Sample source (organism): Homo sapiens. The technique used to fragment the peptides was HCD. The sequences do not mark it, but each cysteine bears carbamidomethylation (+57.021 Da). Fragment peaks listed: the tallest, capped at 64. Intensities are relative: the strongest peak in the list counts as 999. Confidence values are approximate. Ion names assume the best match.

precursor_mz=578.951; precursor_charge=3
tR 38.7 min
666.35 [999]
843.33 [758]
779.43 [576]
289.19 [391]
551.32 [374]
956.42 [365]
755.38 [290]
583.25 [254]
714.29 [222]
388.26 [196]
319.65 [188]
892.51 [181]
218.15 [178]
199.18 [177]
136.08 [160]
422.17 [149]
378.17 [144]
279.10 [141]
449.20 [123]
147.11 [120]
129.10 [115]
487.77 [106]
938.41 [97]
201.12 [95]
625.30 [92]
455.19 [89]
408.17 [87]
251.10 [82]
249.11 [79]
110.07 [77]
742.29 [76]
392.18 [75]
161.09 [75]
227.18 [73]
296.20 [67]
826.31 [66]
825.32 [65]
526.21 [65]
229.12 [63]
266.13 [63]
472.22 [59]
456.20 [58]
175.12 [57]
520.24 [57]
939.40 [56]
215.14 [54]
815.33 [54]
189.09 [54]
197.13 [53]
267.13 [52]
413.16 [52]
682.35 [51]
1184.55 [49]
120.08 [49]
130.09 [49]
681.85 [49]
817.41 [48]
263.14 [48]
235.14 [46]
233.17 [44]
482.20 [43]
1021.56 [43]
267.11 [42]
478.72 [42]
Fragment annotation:
| m/z | ion |
|---|---|
| 110.07 | imm(H) |
| 129.10 | y1-H2O |
| 130.09 | y1-NH3 |
| 136.08 | imm(Y) |
| 147.11 | y1 |
| 161.09 | a2 |
| 189.09 | b2 |
| 199.18 | LL-CO internal |
| 201.12 | y2-NH3 |
| 218.15 | y2 |
| 227.18 | LL internal |
| 229.12 | LD internal |
| 235.14 | YV-CO internal |
| 251.10 | DY-CO internal |
| 263.14 | YV internal |
| 266.13 | HQ internal |
| 267.11 | EH internal |
| 279.10 | DY internal |
| 289.19 | y3 |
| 378.17 | DYV internal |
| 388.26 | y4 |
| 392.18 | LDY internal |
| 413.16 | b7-H2O 2+ |
| 422.17 | b7 2+ |
| 449.20 | DYVA internal |
| 455.19 | b4 |
| 478.72 | b8 2+ |
| 482.20 | SEHQ internal |
| 526.21 | EHQM internal |
| 551.32 | y5 |
| 583.25 | b5 |
| 666.35 | y6 |
| 714.29 | b6 |
| 779.43 | y7 |
| 817.41 | y14 2+ |
| 825.32 | b7-H2O |
| 826.31 | b7-NH3 |
| 843.33 | b7 |
| 892.51 | y8 |
| 938.41 | b8-H2O |
| 956.42 | b8 |
| 1021.56 | y9 |
Suggested sequence: TSEHQMELLDYVAAK - high
Calculated monoisotopic mass: 1733.8294 Da
Explained intensity: 80%
Bonds covered: 13 of 14
Protein match: Meiotic recombination protein DMC1/LIM15 homolog (DMC1, Q14565)
Observed mass: 1733.831 Da